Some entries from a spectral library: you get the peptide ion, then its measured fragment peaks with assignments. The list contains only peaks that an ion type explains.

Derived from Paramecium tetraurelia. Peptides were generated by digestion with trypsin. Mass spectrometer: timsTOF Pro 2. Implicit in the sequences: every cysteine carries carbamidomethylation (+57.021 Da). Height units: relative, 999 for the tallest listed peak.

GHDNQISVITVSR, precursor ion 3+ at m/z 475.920
110.071 140 imm H
158.092 115 y1-NH3
175.119 411 y1
195.086 117 b2
245.123 209 y2-NH3
361.216 183 y3
462.264 999 y4
552.214 362 b5
575.348 891 y5
674.415 387 y6
734.318 267 b7-H2O
761.448 966 y7
Estimated probability: 99%

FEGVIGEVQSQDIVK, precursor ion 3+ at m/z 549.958
120.080 999 imm F
129.102 153 y1-H2O
130.085 118 y1-NH3
147.112 408 y1
187.069 127 int. EG
228.133 143 int. VQ
249.122 167 a2
277.117 150 b2
286.139 164 int. EGV
331.124 165 int. SQD
334.140 148 b3
405.214 187 a4
433.206 228 b4
689.381 698 y6
732.352 160 b7
800.413 756 y7-NH3
817.441 514 y7
Estimated probability: 99%

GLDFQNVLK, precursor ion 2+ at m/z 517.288
72.081 19 imm V
84.081 21 imm K-NH3
86.097 447 imm L/I
88.039 15 imm D
101.071 26 imm Q
120.080 80 imm F
129.102 28 y1-H2O
130.086 58 y1-NH3
143.117 999 a2
147.112 97 y1
171.112 271 b2
235.106 78 int. DF-CO
243.109 28 int. QN
260.196 89 y2
263.101 20 int. DF
276.131 21 int. FQ
286.138 126 b3
342.175 34 int. QNV
359.264 19 y3
390.174 20 int. FQN
473.306 120 y4
505.201 85 int. DFQN
584.340 75 y5-NH3
601.360 136 y5
748.434 225 y6
863.458 496 y7
Estimated probability: 99%